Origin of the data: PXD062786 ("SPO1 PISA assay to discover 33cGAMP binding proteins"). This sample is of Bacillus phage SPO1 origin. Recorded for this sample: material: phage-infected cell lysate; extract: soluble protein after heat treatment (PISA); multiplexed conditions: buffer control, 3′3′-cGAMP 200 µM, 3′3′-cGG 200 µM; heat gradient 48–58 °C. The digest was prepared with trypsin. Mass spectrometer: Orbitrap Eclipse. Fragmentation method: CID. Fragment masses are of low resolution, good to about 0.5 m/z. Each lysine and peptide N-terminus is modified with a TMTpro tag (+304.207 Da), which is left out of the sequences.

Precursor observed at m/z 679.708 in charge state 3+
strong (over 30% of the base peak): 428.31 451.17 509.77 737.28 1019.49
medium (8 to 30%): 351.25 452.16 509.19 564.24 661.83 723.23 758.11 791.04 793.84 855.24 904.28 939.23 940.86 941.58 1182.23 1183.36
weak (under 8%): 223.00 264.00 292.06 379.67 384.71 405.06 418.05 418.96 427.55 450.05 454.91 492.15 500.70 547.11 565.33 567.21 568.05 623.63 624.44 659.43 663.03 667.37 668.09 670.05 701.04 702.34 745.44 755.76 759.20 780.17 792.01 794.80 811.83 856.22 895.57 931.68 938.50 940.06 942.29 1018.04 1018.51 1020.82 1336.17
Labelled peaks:
  451.17 y(1) +K
  564.24 y(2) +I
  701.04 y(3) +H
  351.25 y(3) 2+
  758.11 y(4) +G
  379.67 y(4) 2+
  855.24 y(5) +P
  428.31 y(5) 2+
  1018.51 y(6) +Y
  509.77 y(6) 2+
  567.21 y(7) 2+ +D
  623.63 y(8) 2+ +L
  418.05 b(1) +I
  791.04 b(4) +EDE
  904.28 b(5) +L
  1019.49 b(6) +D
  1182.23 b(7) +Y
  737.28 b(10) 2+ +PGH
  793.84 b(11) 2+ +I
  452.16 y(1) isotope
  565.33 y(2) isotope
  759.20 y(4) isotope
  792.01 b(4) isotope
  856.22 y(5) isotope
  1183.36 b(7) isotope
Ranking:
  IEDELDYPGHIK	secure, 99%
Mods: only the fixed ones
Formula: C80[13C]14H147N17[15N]4O28
Matched intensity: 73%
Bonds covered: 9 of 11
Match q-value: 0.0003
Neutral mass: 2036.102 Da